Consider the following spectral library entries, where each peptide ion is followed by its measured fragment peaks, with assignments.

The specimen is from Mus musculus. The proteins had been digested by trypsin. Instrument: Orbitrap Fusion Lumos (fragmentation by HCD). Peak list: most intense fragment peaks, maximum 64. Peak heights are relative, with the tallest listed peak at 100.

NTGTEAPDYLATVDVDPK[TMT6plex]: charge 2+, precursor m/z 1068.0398
(1562.84,1)
(1073.61,2) (y8)
(1002.57,2) (y7)
(901.52,1) (y6)
(802.45,3) (y5)
(687.43,2) (y4)
(643.31,2)
(588.36,4) (y3)
(560.27,2) (internal PDYLA)
(557.22,1) (b6-17)
(556.24,2) (b6-18)
(539.21,1)
(532.28,2)
(489.24,3) (internal PDYL)
(485.20,2) (b5-18)
(473.33,100) (y2)
(472.33,2)
(468.17,1)
(467.19,1)
(461.24,2)
(447.19,1) (internal APDY)
(442.19,1)
(419.19,1)
(376.28,6) (y1)
(376.15,9) (internal PDY)
(374.17,1) (b4)
(371.16,1)
(356.16,2) (b4-18)
(348.16,1)
(341.15,1)
(339.13,2)
(284.13,2) (internal APD)
(270.11,2)
(255.11,1) (b3-18)
(242.11,2)
(231.10,1) (internal TE)
(230.17,7) (cleaved tag)
(216.10,6) (b2)
(213.09,8) (internal PD)
(198.09,1) (b2-18)
(188.10,2) (a2)
(185.09,1) (internal PD-28)
(159.08,1) (internal TG)
(141.07,1) (internal TG-18)
Certainty: 99%

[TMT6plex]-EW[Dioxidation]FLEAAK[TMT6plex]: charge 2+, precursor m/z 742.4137
(1329.70,60)
(1328.70,51)
(1326.69,43)
(1325.69,41)
(1311.68,8)
(1310.69,4)
(1308.68,5)
(1307.68,3)
(1298.68,3)
(1254.66,17)
(1236.65,3)
(1134.51,5)
(1126.56,9)
(1125.61,15) (y7)
(1108.58,33)
(1106.52,5)
(1080.56,3)
(1037.51,57) (b6)
(1021.43,13)
(1009.52,9) (a6)
(993.43,4)
(978.52,7)
(966.48,100) (b5)
(938.48,20) (a5)
(907.55,20) (y6)
(891.49,3)
(837.43,54) (b4)
(809.44,24) (a4)
(760.48,28) (y5)
(733.41,10) (precursor-18^2)
(728.42,4)
(724.35,65) (b3)
(696.36,55) (a3)
(647.39,45) (y4)
(635.28,3)
(629.38,6) (y4-18)
(608.27,2) (internal W[Dioxidation]FLE)
(591.37,3)
(577.28,51) (b2)
(549.29,23) (a2)
(518.35,55) (y3)
(502.21,6)
(488.22,3)
(479.23,2) (internal W[Dioxidation]FL)
(477.32,4)
(462.20,3)
(447.31,35) (y2)
(387.19,3)
(376.28,51) (y1)
(376.24,47)
(366.15,7) (internal W[Dioxidation]F)
(359.21,27) (b1)
(338.15,3) (internal W[Dioxidation]F-28)
(331.22,18) (a1)
(248.18,3)
(230.17,88) (cleaved tag)
(188.16,6)
(186.15,7)
(178.20,6)
(176.16,4)
(173.15,7)
(159.09,7) (immonium W)
(136.08,3)
(120.08,3) (immonium F)
Certainty: 90%

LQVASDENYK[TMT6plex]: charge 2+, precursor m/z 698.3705
(1265.62,4) (y9-17)
(1154.59,39) (y8)
(1137.56,4) (y8-17)
(1136.58,3) (y8-18)
(1109.57,2)
(1055.52,65) (y7)
(1038.50,6) (y7-17)
(1037.51,6) (y7-18)
(984.48,55) (y6)
(967.46,5) (y6-17)
(966.47,5) (y6-18)
(915.45,2)
(897.45,25) (y5)
(880.43,3) (y5-17)
(879.44,2) (y5-18)
(782.42,37) (y4)
(765.40,5) (y4-17)
(764.41,12) (y4-18)
(747.39,2)
(667.43,2)
(664.35,2)
(653.42,2)
(653.38,33) (y3)
(636.36,7) (y3-17)
(632.82,2) (y9-18^2)
(619.33,1)
(585.36,2)
(549.32,2)
(539.34,38) (y2)
(473.33,2)
(446.15,2) (internal SDEN)
(403.15,2) (internal ASDE)
(395.23,2) (b4-17)
(376.28,48) (y1)
(341.22,17) (b3)
(332.11,2) (internal SDE)
(330.27,1)
(327.17,2)
(324.19,2) (b3-17)
(314.10,2) (internal SDE-18)
(313.24,2)
(299.17,2) (internal QVA)
(282.14,2)
(274.10,2) (internal ASD)
(258.14,2) (internal VAS)
(256.09,3) (internal ASD-18)
(245.08,4) (internal DE)
(244.15,5)
(244.09,1) (internal EN)
(242.15,100) (b2)
(230.17,26) (cleaved tag)
(228.13,3) (internal QV)
(225.12,21) (b2-17)
(214.15,4) (a2)
(208.10,10)
(203.07,3) (internal SD)
(200.14,5) (internal QV-28)
(183.11,3)
(182.13,2)
(178.20,9)
(173.15,1)
(171.11,5) (internal VA)
(143.12,4) (internal VA-28)
(136.08,2) (immonium Y)
Certainty: 99%

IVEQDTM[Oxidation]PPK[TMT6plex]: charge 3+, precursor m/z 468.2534
(869.49,2) (y6-64)
(717.42,3) (y4)
(668.32,3) (b6-18)
(653.42,5) (y4-64)
(613.33,5)
(603.21,2)
(585.29,3) (b5)
(570.38,74) (y3)
(563.80,9)
(555.24,3)
(554.80,4)
(552.37,5) (y3-18)
(508.38,2)
(499.28,2)
(490.77,2)
(483.31,2)
(473.33,100) (y2)
(470.26,2) (b4)
(456.17,7)
(447.31,3)
(439.15,3)
(438.16,10)
(421.14,4)
(413.25,2)
(412.15,2)
(411.15,2)
(393.14,2)
(376.28,66) (y1)
(373.14,3) (internal EQD)
(368.73,2)
(364.12,3) (internal DTM[Oxidation])
(357.18,2) (internal VEQ)
(355.12,8) (internal EQD-18)
(346.11,2) (internal DTM[Oxidation]-18)
(345.14,2) (internal QDT)
(342.20,2) (b3)
(338.10,3)
(328.11,2)
(327.21,3)
(327.13,6) (internal QDT-18)
(312.16,2)
(310.10,3)
(309.12,2)
(308.14,2)
(285.69,16) (y3^2)
(282.11,2)
(258.11,3) (internal EQ)
(249.09,2) (internal TM[Oxidation])
(244.09,4) (internal QD)
(240.10,14) (internal EQ-18)
(237.17,10) (y2^2)
(230.17,12) (cleaved tag)
(230.11,2) (internal EQ-28)
(229.12,3) (internal VE)
(227.07,2)
(217.08,3) (internal DT)
(213.16,11) (b2)
(213.09,2)
(212.10,3)
(201.12,2) (internal VE-28)
(199.07,3) (internal DT-18)
(195.08,2)
(185.16,32) (a2)
(178.21,2)
Certainty: 99%

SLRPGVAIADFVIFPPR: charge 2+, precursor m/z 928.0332
(1698.96,7)
(1498.84,100) (y14)
(1486.84,21) (b14)
(1458.85,50) (a14)
(1401.79,14) (y13)
(1344.77,8) (y12)
(1339.77,17) (b13)
(1311.78,28) (a13)
(1245.70,33) (y11)
(1226.69,32) (b12)
(1198.69,23) (a12)
(1174.66,17) (y10)
(1127.62,31) (b11)
(1061.58,24) (y9)
(990.54,13) (y8)
(980.55,99) (b10)
(908.57,10)
(905.53,9)
(882.55,5)
(875.51,84) (y7)
(870.47,7)
(819.46,15) (y15-17^2)
(818.49,8)
(794.49,6) (b8)
(771.41,4)
(763.41,4)
(681.40,10) (b7)
(664.38,6) (b7-17)
(662.40,5)
(629.38,6) (y5)
(624.34,7)
(564.31,10) (b11^2)
(546.38,10)
(516.29,12) (y4)
(509.31,5) (internal PGVAIA)
(499.27,5) (y4-17)
(475.34,11)
(438.27,8) (internal PGVAI)
(397.75,5) (b8^2)
(376.28,18)
(369.22,27) (y3)
(357.22,33) (b3)
(352.20,41) (y3-17)
(340.20,7) (b3-17)
(329.23,10) (a3)
(325.19,16) (internal PGVA)
(309.19,9)
(297.19,4)
(272.17,4) (y2)
(255.15,18) (y2-17)
(254.15,9) (internal PGV)
(253.17,6)
(230.17,14)
(226.15,5)
(213.16,10) (internal VI)
(212.14,11)
(201.12,10) (b2)
(178.20,13)
(175.12,13) (y1)
(173.13,27) (a2)
(157.11,7) (y1-18)
(155.08,8) (internal PG)
(136.08,6)
(120.08,26) (immonium F)
Certainty: 99%